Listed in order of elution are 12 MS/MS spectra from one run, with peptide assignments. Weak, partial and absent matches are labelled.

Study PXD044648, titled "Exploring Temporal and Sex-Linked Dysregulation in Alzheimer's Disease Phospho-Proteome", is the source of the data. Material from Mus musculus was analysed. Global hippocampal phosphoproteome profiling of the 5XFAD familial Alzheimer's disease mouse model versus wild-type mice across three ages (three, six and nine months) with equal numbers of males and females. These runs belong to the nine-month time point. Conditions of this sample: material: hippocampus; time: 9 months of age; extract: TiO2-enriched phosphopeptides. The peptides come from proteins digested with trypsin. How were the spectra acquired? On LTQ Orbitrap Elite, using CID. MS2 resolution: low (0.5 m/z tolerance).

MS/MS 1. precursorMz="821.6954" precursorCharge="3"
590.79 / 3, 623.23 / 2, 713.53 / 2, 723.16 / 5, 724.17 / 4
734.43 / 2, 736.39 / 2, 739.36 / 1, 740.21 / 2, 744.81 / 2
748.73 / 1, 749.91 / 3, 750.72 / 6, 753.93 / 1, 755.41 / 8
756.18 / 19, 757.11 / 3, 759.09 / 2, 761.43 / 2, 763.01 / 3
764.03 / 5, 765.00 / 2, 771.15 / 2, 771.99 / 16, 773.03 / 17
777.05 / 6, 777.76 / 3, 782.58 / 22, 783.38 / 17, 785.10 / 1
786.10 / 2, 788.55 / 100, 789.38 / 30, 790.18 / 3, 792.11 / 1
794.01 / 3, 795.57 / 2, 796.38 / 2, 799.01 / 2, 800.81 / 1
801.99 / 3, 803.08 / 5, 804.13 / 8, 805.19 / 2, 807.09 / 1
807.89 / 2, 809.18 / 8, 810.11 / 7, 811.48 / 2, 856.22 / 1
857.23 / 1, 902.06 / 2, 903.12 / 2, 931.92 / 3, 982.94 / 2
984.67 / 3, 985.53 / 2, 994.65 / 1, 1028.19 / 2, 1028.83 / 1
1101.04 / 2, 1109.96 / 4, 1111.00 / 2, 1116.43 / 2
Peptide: DKTESVTSGPLS(+79.97)PEGSPSKS(+79.97)PSK picked at isotope +1 (0.30); DKTESVTSGPLS(+79.97)PEGSPSKSPS(+79.97)K picked at isotope +1 (0.10); DKTES(+79.97)VTSGPLSPEGSPSKS(+79.97)PSK picked at isotope +1 (0.05); DKTESVTS(+79.97)GPLSPEGSPSKS(+79.97)PSK picked at isotope +1 (0.05); anything else (0.50)
The fragments leave the site open.
Ions assigned (top candidate): prec-H3PO4+++ at 788.55, b22+++ at 773.03, y11++ at 590.79, y15++ at 807.89

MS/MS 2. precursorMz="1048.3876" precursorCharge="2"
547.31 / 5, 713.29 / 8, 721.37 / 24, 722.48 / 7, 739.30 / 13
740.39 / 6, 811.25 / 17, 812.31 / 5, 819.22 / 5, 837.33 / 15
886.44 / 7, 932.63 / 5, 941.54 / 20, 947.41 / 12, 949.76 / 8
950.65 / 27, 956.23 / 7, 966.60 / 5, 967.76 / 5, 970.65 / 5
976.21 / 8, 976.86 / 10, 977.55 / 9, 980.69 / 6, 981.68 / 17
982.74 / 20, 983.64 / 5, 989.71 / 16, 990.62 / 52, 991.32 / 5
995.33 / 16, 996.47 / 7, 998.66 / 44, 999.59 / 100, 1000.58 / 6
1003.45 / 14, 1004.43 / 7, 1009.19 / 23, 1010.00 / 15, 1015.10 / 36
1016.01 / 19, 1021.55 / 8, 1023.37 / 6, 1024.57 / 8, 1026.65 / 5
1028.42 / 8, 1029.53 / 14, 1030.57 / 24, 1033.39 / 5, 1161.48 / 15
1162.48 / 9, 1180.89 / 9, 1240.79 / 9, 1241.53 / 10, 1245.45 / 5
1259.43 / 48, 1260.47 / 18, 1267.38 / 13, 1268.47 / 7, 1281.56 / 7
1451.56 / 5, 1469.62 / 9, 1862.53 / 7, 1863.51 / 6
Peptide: MGPS(+79.97)SSPIPS(+79.97)PSPS(+79.97)PTDSK (0.20); MGPSS(+79.97)SPIPS(+79.97)PSPS(+79.97)PTDSK (0.15); MGPS(+79.97)SSPIPSPS(+79.97)PS(+79.97)PTDSK (0.15); MGPSS(+79.97)SPIPSPS(+79.97)PS(+79.97)PTDSK (0.10); anything else (0.40)
The fragments leave the site open.
Ions assigned (top candidate): prec-H3PO4++ at 999.59, y11 at 1259.43, y18++ at 982.74, y11 iso1 at 1260.47, y7 at 811.25, y9 at 995.33, y11-H3PO4 at 1161.48, b8 at 837.33, b10-H3PO4 at 1003.45, b8-H3PO4 at 739.30, b12-H2O at 1267.38, y11-H2O at 1241.53, y13 at 1469.62, y7-H3PO4 at 713.29, b10-H3PO4 iso1 at 1004.43, b12-H2O iso1 at 1268.47, y9 iso1 at 996.47, b17 at 1862.53, b17 iso1 at 1863.51, b8-H3PO4 iso1 at 740.39, y5 at 547.31, y7 iso1 at 812.31, b8-H2O at 819.22

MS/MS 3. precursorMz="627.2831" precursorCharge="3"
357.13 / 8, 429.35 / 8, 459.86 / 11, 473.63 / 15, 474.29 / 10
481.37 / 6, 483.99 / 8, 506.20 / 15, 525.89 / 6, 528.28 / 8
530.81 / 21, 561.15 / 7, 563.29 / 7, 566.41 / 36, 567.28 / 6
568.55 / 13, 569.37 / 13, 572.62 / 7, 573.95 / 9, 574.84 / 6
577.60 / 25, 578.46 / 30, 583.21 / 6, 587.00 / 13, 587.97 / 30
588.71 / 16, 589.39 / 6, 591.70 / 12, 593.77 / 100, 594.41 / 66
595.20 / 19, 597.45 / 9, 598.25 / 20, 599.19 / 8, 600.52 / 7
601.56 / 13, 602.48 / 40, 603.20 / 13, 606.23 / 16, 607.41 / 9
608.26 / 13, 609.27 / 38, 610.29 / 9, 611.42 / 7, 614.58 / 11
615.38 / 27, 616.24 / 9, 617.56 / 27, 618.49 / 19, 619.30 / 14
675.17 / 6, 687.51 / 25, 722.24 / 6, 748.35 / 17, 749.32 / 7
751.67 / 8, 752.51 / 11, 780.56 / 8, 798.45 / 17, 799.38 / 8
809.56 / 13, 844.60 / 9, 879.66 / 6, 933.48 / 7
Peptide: RHSDVS(+79.97)LANAELEDSR picked at isotope +1 (0.60); RHS(+79.97)DVSLANAELEDSR picked at isotope +1 (0.10); anything else (0.30)
The fragments leave the site open.
Ions assigned (top candidate): prec-H3PO4+++ at 594.41, b10++ at 566.41, b12++ at 687.51, b9++ at 530.81, y6 at 748.35, y4 at 506.20, b8++ at 473.63, b14++ at 809.56, y6 iso1 at 749.32, y8 at 933.48

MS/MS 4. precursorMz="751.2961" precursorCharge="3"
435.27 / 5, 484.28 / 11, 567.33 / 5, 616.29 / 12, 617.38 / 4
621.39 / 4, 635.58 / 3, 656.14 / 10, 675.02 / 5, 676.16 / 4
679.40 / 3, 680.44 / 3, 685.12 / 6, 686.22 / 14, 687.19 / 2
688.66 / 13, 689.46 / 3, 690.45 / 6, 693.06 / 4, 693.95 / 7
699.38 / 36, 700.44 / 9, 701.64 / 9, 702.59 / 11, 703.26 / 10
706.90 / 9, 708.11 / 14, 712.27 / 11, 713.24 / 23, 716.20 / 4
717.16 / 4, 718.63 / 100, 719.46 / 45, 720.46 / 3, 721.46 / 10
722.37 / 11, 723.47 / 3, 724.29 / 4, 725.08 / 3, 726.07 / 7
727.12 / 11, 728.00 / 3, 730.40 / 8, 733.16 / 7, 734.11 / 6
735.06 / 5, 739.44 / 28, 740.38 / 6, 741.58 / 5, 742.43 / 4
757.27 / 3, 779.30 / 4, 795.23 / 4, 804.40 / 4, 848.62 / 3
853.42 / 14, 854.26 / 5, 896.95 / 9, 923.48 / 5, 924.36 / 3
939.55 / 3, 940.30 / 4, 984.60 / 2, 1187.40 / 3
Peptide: MGPSSSPIPS(+79.97)PS(+79.97)PS(+79.97)PTDSKR (0.50); MGPSSS(+79.97)PIPSPS(+79.97)PS(+79.97)PTDSKR (0.20); MGPSSSPIPS(+79.97)PS(+79.97)PSPTDS(+79.97)KR (0.05); anything else (0.25)
The fragments leave the site open.
Ions assigned (top candidate): prec-H3PO4+++ at 718.63, y12-H3PO4++ or y11++ at 699.38, b8-H2O or y12-H2O++ at 739.44, y6-NH3 at 686.22, y14++ or y7-NH3 at 853.42, y18+++ at 688.66, y10++ or a7 at 616.29, y8++ at 484.28, y6 at 703.26, y15++ at 896.95, y10-H3PO4++ at 567.33, y8-H3PO4++ at 435.27, y14-H3PO4++ at 804.40, b12-H3PO4 at 1187.40, b8 at 757.27, y6-NH3 iso1 at 687.19

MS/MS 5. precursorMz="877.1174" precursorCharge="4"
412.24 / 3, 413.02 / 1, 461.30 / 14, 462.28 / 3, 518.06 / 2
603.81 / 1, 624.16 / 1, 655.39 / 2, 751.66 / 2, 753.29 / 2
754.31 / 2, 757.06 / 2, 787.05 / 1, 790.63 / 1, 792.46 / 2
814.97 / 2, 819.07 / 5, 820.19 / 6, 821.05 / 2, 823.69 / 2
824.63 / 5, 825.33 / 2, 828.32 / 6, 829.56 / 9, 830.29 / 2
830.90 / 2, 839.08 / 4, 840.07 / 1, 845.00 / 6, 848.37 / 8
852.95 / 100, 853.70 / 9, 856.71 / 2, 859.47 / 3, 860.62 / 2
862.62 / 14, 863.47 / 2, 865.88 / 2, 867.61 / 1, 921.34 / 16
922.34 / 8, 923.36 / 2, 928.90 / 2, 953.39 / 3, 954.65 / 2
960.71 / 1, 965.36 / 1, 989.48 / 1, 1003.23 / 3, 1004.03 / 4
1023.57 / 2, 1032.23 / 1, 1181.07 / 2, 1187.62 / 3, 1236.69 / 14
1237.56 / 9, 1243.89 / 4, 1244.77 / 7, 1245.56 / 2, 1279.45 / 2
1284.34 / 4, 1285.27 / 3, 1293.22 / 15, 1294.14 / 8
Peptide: VSEEAESQQWDTS(+79.97)KGDQVSQN(+0.98)GLPAEQGS(+79.97)PR (0.55); VSEEAESQQWDTSKGDQVS(+79.97)QNGLPAEQGS(+79.97)PR picked at isotope +1 (0.05); VSEEAESQQ(+0.98)WDTS(+79.97)KGDQVSQNGLPAEQGS(+79.97)PR (0.05); anything else (0.35)
Ions assigned (top candidate): prec-H3PO4++++ at 852.95, y8 at 921.34, b23++ at 1293.22, b22++ or y12-H3PO4 at 1236.69, y8++ at 461.30, y8 iso1 at 922.34, y8-H3PO4++ at 412.24, b22-H3PO4++ at 1187.62, y6 at 753.29, y6-H3PO4 at 655.39

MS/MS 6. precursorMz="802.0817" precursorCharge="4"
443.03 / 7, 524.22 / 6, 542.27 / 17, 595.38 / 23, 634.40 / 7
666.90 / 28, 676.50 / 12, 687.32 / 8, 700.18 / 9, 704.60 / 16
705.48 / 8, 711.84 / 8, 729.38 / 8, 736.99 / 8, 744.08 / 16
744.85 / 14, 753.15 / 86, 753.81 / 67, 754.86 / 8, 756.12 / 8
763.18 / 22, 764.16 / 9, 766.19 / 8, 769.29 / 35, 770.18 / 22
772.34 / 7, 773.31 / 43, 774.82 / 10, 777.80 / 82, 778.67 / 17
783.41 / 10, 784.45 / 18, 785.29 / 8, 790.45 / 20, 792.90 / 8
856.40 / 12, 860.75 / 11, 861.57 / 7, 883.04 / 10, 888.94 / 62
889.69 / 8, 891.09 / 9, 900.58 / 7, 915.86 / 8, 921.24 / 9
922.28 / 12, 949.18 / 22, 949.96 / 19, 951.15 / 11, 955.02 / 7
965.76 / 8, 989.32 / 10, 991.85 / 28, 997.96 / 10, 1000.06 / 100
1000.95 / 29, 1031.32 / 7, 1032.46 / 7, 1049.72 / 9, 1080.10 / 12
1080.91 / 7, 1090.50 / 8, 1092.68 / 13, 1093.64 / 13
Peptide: TLEVVS(+79.97)PSQSVTGSAGHT(+79.97)PYYQS(+79.97)PTDEK (0.65); TLEVVS(+79.97)PSQSVTGSAGHT(+79.97)PYYQSPT(+79.97)DEK (0.10); TLEVVS(+79.97)PSQSVTGSAGHTPYY(+79.97)QS(+79.97)PTDEK (0.10); anything else (0.15)
The fragments leave the site open.
Ions assigned (top candidate): y17++ at 1000.06, prec-H3PO4++++ at 777.80, y23+++ at 888.94, b5 at 542.27, b20++ at 1080.10, y15++ at 921.24, y18+++ at 700.18, y18++ at 1049.72, y6 at 756.12, b10-H2O at 1090.50, b20-H3PO4++ at 1031.32, y25+++ at 955.02, y16-H3PO4++ at 900.58

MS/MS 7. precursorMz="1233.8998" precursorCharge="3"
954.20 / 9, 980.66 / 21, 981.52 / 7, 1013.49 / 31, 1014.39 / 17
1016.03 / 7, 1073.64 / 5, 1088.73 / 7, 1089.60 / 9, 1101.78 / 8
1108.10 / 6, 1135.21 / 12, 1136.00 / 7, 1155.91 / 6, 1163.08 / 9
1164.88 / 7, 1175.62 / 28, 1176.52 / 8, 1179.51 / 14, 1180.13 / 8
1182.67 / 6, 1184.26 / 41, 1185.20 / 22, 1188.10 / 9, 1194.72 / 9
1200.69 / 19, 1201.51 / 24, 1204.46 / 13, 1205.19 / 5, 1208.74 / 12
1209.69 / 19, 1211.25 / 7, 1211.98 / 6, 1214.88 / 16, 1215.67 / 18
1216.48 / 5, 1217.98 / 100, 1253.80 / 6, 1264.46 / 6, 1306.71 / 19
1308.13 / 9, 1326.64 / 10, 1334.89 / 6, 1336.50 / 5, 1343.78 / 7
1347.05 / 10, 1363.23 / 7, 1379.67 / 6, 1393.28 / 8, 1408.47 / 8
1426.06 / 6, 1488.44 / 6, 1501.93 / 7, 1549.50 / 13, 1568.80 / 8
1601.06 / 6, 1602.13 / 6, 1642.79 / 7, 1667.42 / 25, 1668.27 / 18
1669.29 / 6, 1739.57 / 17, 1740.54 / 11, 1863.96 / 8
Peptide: VGIVEPSSATS(+79.97)GDSDDAAPSSSSILSSTPPSASTSPAAK picked at isotope +1 (0.20); VGIVEPSSATSGDS(+79.97)DDAAPSSSSILSSTPPSASTSPAAK picked at isotope +1 (0.15); VGIVEPSS(+79.97)ATSGDSDDAAPSSSSILSSTPPSASTSPAAK picked at isotope +1 (0.10); VGIVEPS(+79.97)SATSGDSDDAAPSSSSILSSTPPSASTSPAAK picked at isotope +1 (0.10); anything else (0.45)
The fragments leave the site open.
Ions assigned (top candidate): y11 at 1013.49, y13 at 1201.51, y21++ at 980.66, b26-H3PO4++ at 1200.69, b18 at 1739.57, y11 iso1 at 1014.39, b18 iso1 at 1740.54, y22++ at 1016.03, y34++ at 1601.06, b13-H3PO4 at 1182.67, y29++ at 1379.67

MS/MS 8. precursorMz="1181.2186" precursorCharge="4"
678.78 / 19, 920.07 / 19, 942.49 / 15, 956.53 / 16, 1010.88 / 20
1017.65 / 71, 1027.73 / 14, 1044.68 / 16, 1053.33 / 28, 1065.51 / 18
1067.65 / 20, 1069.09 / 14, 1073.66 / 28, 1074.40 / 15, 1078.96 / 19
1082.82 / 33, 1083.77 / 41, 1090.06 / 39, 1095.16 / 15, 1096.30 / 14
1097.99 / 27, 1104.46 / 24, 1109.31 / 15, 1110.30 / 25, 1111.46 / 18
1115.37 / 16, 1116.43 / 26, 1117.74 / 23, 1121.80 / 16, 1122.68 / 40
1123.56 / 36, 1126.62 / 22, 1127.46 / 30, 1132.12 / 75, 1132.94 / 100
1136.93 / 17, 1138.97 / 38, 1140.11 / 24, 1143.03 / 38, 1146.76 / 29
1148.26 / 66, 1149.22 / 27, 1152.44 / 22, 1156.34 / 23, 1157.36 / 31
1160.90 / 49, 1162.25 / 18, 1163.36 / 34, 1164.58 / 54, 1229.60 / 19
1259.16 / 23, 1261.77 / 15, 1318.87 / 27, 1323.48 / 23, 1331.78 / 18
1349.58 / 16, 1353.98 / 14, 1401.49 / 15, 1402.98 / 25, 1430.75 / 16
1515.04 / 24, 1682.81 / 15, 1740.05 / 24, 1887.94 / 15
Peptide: no peptide assigned

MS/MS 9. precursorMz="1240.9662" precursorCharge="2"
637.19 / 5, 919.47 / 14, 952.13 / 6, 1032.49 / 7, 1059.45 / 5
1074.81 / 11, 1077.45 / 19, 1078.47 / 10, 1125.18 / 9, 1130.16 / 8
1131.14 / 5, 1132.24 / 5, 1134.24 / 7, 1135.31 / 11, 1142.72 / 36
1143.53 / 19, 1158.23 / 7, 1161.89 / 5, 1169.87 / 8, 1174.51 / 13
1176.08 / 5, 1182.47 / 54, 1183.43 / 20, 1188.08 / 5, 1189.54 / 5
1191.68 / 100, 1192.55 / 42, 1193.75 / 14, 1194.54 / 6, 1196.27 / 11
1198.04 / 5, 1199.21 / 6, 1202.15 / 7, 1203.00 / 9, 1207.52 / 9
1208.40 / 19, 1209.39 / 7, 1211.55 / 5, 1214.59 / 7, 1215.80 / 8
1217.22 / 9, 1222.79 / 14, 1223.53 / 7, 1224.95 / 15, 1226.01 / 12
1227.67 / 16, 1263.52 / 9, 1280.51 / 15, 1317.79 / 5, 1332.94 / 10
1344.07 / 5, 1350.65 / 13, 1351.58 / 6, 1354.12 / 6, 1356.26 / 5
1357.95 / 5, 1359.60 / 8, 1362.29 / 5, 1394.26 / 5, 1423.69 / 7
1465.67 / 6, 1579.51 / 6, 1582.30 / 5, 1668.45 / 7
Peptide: S(+79.97)FFTDGS(+79.97)LDSWGTSEDADAPSK picked at isotope +1 (0.65); SFFT(+79.97)DGS(+79.97)LDSWGTSEDADAPSK picked at isotope +1 (0.10); S(+79.97)FFT(+79.97)DGSLDSWGTSEDADAPSK picked at isotope +1 (0.10)
The fragments leave the site open.
Ions assigned (top candidate): prec-H3PO4++ at 1191.68, y11 at 1077.45, y9 at 919.47, y13 at 1350.65, y11 iso1 at 1078.47, y12 at 1263.52, b10 at 1217.22, b9-H3PO4 at 1032.49, y13 iso1 at 1351.58, y14 at 1465.67, y11-H2O at 1059.45, b6-H3PO4 at 637.19, a10 at 1189.54

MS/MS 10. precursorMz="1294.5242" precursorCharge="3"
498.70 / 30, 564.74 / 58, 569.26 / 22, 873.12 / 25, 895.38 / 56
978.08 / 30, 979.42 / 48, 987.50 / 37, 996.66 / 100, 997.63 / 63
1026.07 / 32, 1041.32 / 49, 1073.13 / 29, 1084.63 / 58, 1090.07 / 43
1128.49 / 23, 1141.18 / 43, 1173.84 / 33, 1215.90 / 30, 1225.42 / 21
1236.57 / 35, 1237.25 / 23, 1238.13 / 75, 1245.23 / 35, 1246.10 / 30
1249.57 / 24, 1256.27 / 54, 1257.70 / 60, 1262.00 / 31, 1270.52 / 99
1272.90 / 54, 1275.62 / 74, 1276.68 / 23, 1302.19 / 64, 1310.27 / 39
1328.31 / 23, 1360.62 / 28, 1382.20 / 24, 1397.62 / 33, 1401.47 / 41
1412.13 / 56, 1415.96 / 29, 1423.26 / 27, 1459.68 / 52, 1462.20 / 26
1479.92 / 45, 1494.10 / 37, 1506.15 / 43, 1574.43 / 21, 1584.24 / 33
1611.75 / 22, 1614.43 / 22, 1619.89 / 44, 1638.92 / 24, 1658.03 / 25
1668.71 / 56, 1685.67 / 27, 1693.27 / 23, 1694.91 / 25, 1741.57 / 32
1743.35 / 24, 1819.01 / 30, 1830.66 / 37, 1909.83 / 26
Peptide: DNPAFS(+79.97)MLNDSDDDVIYGS(+79.97)DYEEMPLQNGQAIR picked at isotope +2 (0.40); DNPAFSMLNDS(+79.97)DDDVIYGS(+79.97)DYEEMPLQNGQAIR picked at isotope +2 (0.20); DNPAFS(+79.97)MLNDSDDDVIYGSDY(+79.97)EEMPLQNGQAIR picked at isotope +2 (0.05); anything else (0.35)
The fragments leave the site open.
Ions assigned (top candidate): y9 at 996.66, y9 iso1 at 997.63, b28-H3PO4++ at 1619.89, y15 at 1830.66, y29++ at 1741.57, y17++ at 1026.07, b23-H3PO4++ at 1328.31, b27++ at 1611.75

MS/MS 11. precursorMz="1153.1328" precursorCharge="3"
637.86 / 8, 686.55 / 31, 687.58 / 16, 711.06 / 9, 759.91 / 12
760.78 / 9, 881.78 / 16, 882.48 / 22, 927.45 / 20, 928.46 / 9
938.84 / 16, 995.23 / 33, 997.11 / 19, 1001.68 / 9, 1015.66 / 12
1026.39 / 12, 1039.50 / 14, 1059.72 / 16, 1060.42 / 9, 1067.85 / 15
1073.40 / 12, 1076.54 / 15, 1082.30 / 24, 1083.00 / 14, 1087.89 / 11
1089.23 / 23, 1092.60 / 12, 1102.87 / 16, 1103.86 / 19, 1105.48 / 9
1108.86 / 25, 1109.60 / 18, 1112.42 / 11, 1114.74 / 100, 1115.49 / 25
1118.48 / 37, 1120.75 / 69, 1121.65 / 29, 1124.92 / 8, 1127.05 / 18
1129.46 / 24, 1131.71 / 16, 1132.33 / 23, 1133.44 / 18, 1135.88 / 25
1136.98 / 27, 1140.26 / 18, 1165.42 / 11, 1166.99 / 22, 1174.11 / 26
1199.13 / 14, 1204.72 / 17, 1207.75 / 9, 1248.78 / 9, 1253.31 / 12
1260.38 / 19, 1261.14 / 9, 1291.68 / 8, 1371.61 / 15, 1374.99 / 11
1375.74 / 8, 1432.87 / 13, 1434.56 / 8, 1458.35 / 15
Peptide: ES(+79.97)ETFSDSS(+79.97)PIEIIDEFPTFVSAKDDS(+79.97)PK (0.25); ESETFS(+79.97)DSS(+79.97)PIEIIDEFPTFVSAKDDS(+79.97)PK (0.20); ESET(+79.97)FSDSS(+79.97)PIEIIDEFPTFVSAKDDS(+79.97)PK (0.15); ES(+79.97)ETFSDSS(+79.97)PIEIIDEFPTFVS(+79.97)AKDDSPK (0.05); anything else (0.35)
The fragments leave the site open.
Ions assigned (top candidate): prec-H3PO4+++ at 1120.75, y17++ at 995.23, y12++ at 686.55, b10-H3PO4 at 1129.46, y8 at 927.45, y18++ at 1059.72, y12 at 1371.61, y9 at 1026.39, b18++ at 1092.60, y22++ at 1291.68

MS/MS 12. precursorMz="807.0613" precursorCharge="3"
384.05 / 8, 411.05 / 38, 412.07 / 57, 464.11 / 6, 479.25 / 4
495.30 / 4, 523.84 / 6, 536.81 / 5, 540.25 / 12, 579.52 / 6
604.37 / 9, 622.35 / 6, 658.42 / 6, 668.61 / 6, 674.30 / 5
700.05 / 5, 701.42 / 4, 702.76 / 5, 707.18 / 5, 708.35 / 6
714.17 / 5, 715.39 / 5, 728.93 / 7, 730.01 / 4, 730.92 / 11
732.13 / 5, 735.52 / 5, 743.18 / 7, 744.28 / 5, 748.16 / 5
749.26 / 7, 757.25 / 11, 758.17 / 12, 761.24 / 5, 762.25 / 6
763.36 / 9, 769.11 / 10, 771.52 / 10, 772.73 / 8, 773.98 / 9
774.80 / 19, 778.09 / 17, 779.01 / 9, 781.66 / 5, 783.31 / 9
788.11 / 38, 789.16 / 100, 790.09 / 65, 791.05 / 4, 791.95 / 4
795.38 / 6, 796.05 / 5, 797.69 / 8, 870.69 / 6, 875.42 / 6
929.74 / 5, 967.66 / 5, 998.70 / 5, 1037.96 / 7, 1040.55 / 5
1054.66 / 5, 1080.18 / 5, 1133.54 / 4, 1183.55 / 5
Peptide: NASNDIVRHGGSLGLGLAAMGT(+79.97)AR picked at isotope +1 (0.30); NASNDIVRHGGS(+79.97)LGLGLAAMGTAR picked at isotope +1 (0.05); anything else (0.65)
The fragments leave the site open.
Ions assigned (top candidate): y16++ or b16++ at 774.80, y7 at 757.25, y23+++ at 769.11, prec-H3PO4+++ at 773.98, b22-H3PO4++ at 1037.96, y10 at 1040.55